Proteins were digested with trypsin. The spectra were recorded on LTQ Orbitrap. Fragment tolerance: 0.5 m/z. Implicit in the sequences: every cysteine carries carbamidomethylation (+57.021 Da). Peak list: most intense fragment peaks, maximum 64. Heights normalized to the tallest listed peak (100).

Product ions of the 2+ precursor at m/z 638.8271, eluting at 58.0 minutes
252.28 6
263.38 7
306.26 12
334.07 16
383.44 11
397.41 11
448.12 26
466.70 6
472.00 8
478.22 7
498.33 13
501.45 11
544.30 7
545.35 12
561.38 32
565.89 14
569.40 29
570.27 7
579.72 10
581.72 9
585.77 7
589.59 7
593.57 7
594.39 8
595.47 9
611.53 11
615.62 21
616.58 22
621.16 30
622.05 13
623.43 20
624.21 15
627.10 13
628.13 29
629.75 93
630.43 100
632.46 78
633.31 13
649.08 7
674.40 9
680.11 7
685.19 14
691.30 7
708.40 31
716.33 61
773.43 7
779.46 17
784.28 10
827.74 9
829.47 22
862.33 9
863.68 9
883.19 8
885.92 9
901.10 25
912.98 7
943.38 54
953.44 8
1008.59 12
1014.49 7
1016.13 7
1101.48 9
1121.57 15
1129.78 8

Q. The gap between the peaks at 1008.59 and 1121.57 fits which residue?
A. The two peaks differ by 112.98; this matches leucine or isoleucine (L/I), residue mass 113.08.

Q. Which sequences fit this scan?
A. WFNLFATQLH [almost certain, 99%]

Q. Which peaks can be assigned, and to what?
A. 397.41 (y3), 498.33 (y4), 569.40 (y5), 716.33 (y6), 829.47 (y7), 943.38 (y8), 334.07 (b2), 448.12 (b3), 561.38 (b4), 708.40 (b5), 779.46 (b6), 1008.59 (b8), 1121.57 (b9), 544.30 (b4-NH3), 691.30 (b5-NH3), 862.33 (b7-H2O), 306.26 (a2), 629.75 (parent-H2O²⁺), 570.27 (y5+i)

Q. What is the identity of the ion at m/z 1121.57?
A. It is b9 at m/z 1121.57: the first 9 residues (WFNLFATQL), charge 1+.

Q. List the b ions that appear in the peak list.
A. b2, b3, b4, b5, b6, b8 and b9.

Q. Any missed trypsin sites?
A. None were missed.